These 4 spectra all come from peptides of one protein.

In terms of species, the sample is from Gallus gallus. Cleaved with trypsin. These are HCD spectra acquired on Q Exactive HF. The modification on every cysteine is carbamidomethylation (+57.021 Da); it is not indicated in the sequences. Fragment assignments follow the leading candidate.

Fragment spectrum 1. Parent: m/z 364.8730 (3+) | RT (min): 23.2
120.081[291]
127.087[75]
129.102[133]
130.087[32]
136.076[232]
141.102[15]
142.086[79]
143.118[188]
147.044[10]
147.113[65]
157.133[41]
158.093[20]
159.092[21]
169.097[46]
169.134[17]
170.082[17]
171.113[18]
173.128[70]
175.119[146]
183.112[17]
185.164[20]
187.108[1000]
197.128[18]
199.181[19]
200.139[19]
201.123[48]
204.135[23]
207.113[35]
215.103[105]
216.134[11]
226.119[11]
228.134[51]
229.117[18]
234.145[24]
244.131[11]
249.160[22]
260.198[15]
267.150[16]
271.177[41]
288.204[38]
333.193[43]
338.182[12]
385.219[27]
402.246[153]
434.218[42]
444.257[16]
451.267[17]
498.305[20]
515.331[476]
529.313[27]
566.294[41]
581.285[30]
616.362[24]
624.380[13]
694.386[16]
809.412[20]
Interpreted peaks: 175.119: y1 +R, 338.182: y2 +Y, 451.267: y3 +L, 566.294: y4 +D, 694.386: y5 +K, 809.412: y6 +D, 171.113: b2 +GL, 158.093: y1-NH3, 143.118: a2, 136.076: immonium Y
Hits:
#1 GLIDKDLYR (prob. 0.99)

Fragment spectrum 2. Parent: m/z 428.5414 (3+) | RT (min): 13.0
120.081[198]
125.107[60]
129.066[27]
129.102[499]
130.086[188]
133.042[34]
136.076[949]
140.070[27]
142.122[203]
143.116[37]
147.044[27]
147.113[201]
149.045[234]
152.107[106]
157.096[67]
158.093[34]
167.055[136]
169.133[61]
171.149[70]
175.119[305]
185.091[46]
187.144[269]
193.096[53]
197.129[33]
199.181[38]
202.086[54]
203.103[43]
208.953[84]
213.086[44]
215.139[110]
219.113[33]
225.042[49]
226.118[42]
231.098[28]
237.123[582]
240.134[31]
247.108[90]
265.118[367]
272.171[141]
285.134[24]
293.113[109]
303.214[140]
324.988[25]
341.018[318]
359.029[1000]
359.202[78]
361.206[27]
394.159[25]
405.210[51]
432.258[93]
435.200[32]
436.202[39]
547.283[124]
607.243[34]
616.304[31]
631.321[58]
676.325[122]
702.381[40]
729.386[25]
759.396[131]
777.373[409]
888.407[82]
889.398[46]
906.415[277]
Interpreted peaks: 175.119: y1 +R, 303.214: y2 +K, 432.258: y3 +E, 547.283: y4 +D, 676.325: y5 +E, 777.373: y6 +T, 906.415: y7 +E, 215.139: b2 +LT, 158.093: y1-NH3, 888.407: y7-H2O, 197.129: b2-H2O, 187.144: a2, 394.159: internal TYE, 136.076: immonium Y
Hits:
#1 LTYETEDEKR (prob. 0.99)

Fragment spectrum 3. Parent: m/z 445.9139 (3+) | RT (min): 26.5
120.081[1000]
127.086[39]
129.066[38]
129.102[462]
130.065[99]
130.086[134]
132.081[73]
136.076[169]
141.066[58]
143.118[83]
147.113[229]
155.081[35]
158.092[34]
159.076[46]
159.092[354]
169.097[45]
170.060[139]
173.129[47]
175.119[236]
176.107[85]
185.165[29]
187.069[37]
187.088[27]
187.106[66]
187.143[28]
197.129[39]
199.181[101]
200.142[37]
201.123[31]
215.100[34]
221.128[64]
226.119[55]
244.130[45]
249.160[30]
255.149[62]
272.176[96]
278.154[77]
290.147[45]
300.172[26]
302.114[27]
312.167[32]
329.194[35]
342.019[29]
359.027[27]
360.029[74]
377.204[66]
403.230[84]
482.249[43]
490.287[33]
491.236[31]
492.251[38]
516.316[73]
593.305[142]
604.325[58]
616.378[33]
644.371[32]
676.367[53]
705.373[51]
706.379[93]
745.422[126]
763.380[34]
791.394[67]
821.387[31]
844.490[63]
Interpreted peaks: 175.119: y1 +R, 290.147: y2 +D, 403.230: y3 +I, 516.316: y4 +L, 644.371: y5 +Q, 745.422: y6 +T, 844.490: y7 +V, 492.251: b4, 158.092: y1-NH3, 221.128: a2, 120.081: immonium F
Hits:
#1 FTDKVTQLIDR (prob. 0.99)

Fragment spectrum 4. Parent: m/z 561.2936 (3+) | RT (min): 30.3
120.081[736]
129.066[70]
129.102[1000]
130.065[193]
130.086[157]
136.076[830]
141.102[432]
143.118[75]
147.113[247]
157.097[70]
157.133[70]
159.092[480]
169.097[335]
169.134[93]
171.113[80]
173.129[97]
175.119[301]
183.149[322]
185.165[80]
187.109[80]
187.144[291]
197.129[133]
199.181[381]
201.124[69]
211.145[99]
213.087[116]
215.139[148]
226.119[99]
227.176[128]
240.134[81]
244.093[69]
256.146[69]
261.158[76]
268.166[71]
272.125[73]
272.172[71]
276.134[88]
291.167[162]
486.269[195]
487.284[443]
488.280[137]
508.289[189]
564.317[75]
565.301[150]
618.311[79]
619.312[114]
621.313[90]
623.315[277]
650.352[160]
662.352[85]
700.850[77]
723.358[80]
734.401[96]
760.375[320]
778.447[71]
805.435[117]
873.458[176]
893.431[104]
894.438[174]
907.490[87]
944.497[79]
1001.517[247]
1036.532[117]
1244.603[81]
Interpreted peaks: 175.119: y1 +R, 508.289: y4 +FSV, 623.315: y5 +D, 760.375: y6 +H, 873.458: y7 +L, 944.497: y8 +A, 1001.517: y9 +G, 1244.603: y11 +DQ, 700.850: y13^2+ +GV, 169.097: b2 +AP, 141.102: a2, 268.166: internal PLG, 272.125: internal GVD, 120.081: immonium F
Hits:
#1 APLGVDQGALHDFSVR (prob. 0.99)

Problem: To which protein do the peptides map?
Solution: Desmoplakin (DSP, A0A8V0Y884).